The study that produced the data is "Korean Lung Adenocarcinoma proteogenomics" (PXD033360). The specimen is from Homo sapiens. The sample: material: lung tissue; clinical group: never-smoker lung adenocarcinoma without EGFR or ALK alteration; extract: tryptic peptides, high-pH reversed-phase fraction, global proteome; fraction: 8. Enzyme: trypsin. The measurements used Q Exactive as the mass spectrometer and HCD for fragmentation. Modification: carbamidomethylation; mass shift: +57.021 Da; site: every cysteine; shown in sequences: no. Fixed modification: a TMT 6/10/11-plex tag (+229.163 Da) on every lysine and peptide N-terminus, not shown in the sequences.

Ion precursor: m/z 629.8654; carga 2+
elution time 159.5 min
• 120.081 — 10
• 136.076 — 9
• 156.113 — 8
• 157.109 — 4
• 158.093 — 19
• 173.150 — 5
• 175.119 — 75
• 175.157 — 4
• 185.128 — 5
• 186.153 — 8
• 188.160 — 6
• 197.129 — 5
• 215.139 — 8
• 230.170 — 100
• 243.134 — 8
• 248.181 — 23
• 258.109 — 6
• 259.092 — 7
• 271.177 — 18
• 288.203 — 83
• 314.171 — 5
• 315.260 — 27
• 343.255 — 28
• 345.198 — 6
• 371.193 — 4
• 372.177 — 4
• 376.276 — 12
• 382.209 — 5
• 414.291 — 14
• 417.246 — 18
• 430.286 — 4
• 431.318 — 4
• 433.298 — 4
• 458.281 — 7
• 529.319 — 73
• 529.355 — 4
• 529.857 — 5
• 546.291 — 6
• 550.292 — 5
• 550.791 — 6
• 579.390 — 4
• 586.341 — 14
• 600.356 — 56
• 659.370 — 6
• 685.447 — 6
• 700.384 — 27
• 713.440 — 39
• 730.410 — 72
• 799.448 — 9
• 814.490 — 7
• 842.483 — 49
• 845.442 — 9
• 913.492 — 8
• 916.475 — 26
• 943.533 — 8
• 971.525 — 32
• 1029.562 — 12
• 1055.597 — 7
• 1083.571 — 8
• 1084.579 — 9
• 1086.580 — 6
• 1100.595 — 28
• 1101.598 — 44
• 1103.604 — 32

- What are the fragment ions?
  157.109: y1-H2O
158.093: y1-NH3
175.119: y1
185.128: internal AL
215.139: internal LQ[Deamidated]-CO
230.170: tag ion
243.134: internal LQ[Deamidated]
258.109: internal ADA
259.092: internal Q[Deamidated]E
271.177: y2-NH3
288.203: y2
314.171: internal ALQ[Deamidated]
315.260: a1
343.255: b1
371.193: internal ADAL
372.177: internal LQ[Deamidated]E
414.291: b2
417.246: y3
529.319: b3
546.291: y4
600.356: b4
659.370: y5
685.447: a5
713.440: b5
730.410: y6
814.490: a6
842.483: b6
845.442: y7
916.475: y8
943.533: a7
971.525: b7

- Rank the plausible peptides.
  - LADALQ[Deamidated]ELR - secure

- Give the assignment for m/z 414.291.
  m/z 414.291 is due to b2, that is, the first 2 residues (LA), charge 1+.